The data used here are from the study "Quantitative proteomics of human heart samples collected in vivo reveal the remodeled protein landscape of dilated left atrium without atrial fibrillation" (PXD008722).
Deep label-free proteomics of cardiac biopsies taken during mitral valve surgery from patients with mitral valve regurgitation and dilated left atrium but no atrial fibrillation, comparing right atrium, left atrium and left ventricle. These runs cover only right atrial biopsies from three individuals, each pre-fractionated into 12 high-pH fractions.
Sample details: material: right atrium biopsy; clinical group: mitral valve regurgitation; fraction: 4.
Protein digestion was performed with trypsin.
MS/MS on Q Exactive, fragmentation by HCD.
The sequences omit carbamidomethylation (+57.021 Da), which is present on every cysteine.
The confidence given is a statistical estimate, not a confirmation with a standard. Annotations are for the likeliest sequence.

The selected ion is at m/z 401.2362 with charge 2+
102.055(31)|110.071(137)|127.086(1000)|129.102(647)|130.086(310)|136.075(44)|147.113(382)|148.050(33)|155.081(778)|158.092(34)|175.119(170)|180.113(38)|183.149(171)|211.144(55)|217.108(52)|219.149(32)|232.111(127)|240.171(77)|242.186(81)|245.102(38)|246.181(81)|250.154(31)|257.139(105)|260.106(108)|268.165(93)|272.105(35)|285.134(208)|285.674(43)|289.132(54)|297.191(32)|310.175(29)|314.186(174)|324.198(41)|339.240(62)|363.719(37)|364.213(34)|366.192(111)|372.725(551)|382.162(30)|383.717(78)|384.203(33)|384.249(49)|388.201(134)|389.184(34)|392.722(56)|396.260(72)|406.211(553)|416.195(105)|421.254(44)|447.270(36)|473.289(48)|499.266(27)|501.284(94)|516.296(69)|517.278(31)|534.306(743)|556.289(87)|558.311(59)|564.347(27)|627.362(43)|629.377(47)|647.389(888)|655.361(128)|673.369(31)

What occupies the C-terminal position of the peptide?
Lysine, i.e. K.

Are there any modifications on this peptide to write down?
Negative.

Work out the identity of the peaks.
147.113 (y1) | 246.181 (y2) | 406.211 (y3) | 534.306 (y4) | 647.389 (y5) | 324.198 (y5++) | 372.725 (y6++) | 155.081 (b2) | 268.165 (b3) | 396.260 (b4) | 556.289 (b5) | 655.361 (b6) | 129.102 (y1-H2O) | 130.086 (y1-NH3) | 388.201 (y3-H2O) | 389.184 (y3-NH3) | 516.296 (y4-H2O) | 517.278 (y4-NH3) | 364.213 (y6-NH3++) | 250.154 (b3-H2O) | 127.086 (a2) | 240.171 (a3) | 627.362 (a6) | 392.722 (parent-NH3++) | 183.149 (internal PL-CO) | 211.144 (internal PL) | 232.111 (internal CV-CO) | 242.186 (internal LK) | 260.106 (internal CV) | 289.132 (internal KC) | 339.240 (internal PLK) | 499.266 (internal PLKC) | 501.284 (internal LKCV)

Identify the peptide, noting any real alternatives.
GPLKCVK
Estimated confidence: almost certain
Lower-ranked matches: none in contention

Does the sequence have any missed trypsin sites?
1 skipped, after K4.

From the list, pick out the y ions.
y1, y2, y3, y4, y5 and y6.

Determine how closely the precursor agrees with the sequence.
Calculated m/z: 401.2362; error: 0.0 ppm.

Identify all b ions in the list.
b2, b3, b4, b5 and b6.